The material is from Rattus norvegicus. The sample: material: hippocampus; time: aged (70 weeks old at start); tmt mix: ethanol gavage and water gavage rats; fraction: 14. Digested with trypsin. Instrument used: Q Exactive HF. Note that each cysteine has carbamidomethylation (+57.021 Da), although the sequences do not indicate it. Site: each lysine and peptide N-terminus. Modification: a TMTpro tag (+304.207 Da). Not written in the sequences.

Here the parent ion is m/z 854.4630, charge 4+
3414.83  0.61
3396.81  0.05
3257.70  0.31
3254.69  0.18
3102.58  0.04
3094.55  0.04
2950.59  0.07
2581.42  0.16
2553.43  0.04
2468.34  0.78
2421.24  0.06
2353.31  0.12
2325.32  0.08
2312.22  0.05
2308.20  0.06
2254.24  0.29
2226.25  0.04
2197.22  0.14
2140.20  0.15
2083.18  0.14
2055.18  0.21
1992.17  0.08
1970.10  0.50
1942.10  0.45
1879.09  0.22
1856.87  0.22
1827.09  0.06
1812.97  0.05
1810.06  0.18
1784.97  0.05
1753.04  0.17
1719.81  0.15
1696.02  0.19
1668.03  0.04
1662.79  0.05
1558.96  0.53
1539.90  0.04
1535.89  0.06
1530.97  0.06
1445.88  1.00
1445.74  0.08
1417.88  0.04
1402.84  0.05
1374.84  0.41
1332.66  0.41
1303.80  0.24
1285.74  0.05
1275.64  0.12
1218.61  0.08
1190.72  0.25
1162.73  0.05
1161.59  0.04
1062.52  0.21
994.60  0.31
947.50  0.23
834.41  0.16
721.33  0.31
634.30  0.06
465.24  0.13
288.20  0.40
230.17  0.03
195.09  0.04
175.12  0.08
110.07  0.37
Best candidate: CPKPVIAAIHGGCIGGGVDLISACDIR
Estimated confidence: firm, 99%
Close rivals: none in contention
PTMs: only the fixed ones
Molecular formula: C135[13C]14H250N38[15N]4O42S3
Theoretical neutral mass: 3413.8231 Da
Error: -0.1 ppm
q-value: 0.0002
Protein's organism: Rattus norvegicus
Neutral mass: 3413.823 Da
Labelled peaks: 110.07 -> imm(H), 175.12 -> y1, 195.09 -> HG internal, 288.20 -> y2, 465.24 -> b1, 634.30 -> y5, 721.33 -> y6, 834.41 -> y7, 947.50 -> y8, 994.60 -> b3, 1062.52 -> y9, 1161.59 -> y10, 1162.73 -> a5, 1190.72 -> b5, 1218.61 -> y11, 1275.64 -> y12, 1303.80 -> b6, 1332.66 -> y13, 1374.84 -> b7, 1417.88 -> a8, 1445.74 -> y14, 1445.88 -> b8, 1530.97 -> a9, 1558.96 -> b9, 1662.79 -> y16, 1668.03 -> a10, 1696.02 -> b10, 1719.81 -> y17, 1753.04 -> b11, 1810.06 -> b12, 1856.87 -> y18, 1942.10 -> a13, 1970.10 -> b13, 2055.18 -> a14, 2083.18 -> b14, 2140.20 -> b15, 2197.22 -> b16, 2226.25 -> a17, 2254.24 -> b17, 2325.32 -> a18, 2353.31 -> b18, 2421.24 -> y24, 2468.34 -> b19, 2553.43 -> a20, 2581.42 -> b20, 2950.59 -> y26, 3414.83 -> prec